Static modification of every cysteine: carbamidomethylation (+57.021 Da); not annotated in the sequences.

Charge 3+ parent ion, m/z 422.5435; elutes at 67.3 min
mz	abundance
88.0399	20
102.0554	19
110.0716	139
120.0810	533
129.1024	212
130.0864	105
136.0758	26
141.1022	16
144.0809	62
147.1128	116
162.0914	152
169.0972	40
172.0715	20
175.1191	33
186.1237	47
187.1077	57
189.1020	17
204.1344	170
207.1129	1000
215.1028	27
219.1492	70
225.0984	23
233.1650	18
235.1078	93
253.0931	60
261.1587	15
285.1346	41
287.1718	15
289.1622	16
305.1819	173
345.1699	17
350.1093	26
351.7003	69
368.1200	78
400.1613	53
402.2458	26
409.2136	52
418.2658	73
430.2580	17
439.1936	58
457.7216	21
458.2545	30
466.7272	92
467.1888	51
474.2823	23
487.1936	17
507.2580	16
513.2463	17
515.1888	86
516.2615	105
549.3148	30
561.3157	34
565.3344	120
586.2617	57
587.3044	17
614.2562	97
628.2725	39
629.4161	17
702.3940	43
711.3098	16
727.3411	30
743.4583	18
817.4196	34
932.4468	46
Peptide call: SFVDDHFITGK
How sure: firm, 99%
Monoisotopic mass: 1264.6088 Da
Mass error: -0.1 ppm
Intensity explained: 79%
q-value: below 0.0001
Species: Dicentrarchus labrax
Order not fixed by the main ion series: S1-F2
Matched peaks:
ion	m/z
imm. D	88.0399
imm. H	110.0716
imm. F	120.0810
y1-H2O+	129.1024
y1-NH3+	130.0864
y1+	147.1128
y2-H2O+	186.1237
y2-NH3+	187.1077
y2+	204.1344
a2+	207.1129
int VD	215.1028
int DH-CO	225.0984
int FI-CO	233.1650
b2+	235.1078
int DH	253.0931
int FI	261.1587
int HF	285.1346
y3-H2O+	287.1718
y3+	305.1819
y6++	351.7003
int DDH	368.1200
int DHF	400.1613
y7++	409.2136
y4+	418.2658
y8-H2O++	457.7216
y8++	466.7272
int VDDH	467.1888
y9-H2O++	507.2580
int DHFI	513.2463
int DDHF	515.1888
y9++	516.2615
y5+	565.3344
y6+	702.3940
y7+	817.4196
y8+	932.4468

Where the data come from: The material is from Dicentrarchus labrax. Protease: trypsin. Analysis was carried out on Q Exactive.